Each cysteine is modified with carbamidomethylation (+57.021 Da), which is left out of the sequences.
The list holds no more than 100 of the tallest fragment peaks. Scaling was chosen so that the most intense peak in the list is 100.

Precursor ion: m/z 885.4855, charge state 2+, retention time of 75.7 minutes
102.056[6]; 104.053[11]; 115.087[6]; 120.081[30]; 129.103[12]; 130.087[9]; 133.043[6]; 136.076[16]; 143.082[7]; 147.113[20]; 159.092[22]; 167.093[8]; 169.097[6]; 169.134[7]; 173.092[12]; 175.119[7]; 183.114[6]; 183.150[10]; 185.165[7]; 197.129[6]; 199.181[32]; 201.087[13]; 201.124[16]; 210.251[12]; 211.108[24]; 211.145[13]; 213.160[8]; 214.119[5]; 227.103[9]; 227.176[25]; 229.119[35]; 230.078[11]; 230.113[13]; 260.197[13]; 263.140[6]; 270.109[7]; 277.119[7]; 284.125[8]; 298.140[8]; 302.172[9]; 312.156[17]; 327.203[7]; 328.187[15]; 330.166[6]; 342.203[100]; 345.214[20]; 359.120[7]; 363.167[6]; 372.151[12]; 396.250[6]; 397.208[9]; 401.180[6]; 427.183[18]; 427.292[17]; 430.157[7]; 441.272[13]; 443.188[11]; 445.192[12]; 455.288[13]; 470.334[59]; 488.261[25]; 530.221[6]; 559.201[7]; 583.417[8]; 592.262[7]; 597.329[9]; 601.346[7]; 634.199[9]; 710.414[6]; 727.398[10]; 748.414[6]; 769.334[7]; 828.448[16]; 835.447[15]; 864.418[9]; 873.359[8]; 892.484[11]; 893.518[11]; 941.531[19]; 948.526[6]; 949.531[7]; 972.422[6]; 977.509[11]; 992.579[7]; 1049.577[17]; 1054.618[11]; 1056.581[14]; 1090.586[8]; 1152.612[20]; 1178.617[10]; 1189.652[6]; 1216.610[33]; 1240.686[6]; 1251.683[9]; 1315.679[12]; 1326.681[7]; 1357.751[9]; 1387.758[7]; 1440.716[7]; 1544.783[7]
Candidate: LLDLVCYYM[Oxidation]LPIIK
Match probability: 99%
Theoretical neutral mass: 1768.9507 Da; Precursor mass error: +3.2 ppm; Share of listed intensity explained: 38%; Backbone bonds with an ion: 10 of 13; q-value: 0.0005; Order taken from the database: Y8-M9, P11-I12
Peak assignments: 342.203 = b3, 470.334 = y4, 1216.610 = y9, 199.181 = a2, 227.176 = b2, 147.113 = y1, 1152.612 = y9-64, 427.292 = a4, 136.076 = immonium Y, 328.187 = DLV internal, 1056.581 = y8, 441.272 = LDLV internal, 260.197 = y2, 455.288 = b4, 1315.679 = y10, 129.103 = y1-18, 893.518 = y7, 104.053 = immonium M, 1251.683 = y10-64, 130.087 = y1-17, 634.199 = CYYM[Oxidation] internal, 583.417 = y5, 992.579 = y8-64, 133.043 = immonium C(cam)

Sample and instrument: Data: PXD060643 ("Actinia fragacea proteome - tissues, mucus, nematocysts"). Sample from Actinia fragacea. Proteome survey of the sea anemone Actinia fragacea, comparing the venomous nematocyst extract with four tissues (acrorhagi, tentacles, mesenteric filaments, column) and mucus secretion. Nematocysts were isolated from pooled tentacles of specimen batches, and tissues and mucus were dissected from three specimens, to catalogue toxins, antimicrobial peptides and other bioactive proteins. The sample: extract: SDT buffer protein extract, trypsin digest. The peptides come from proteins digested with trypsin. Acquired on Q Exactive HF with HCD.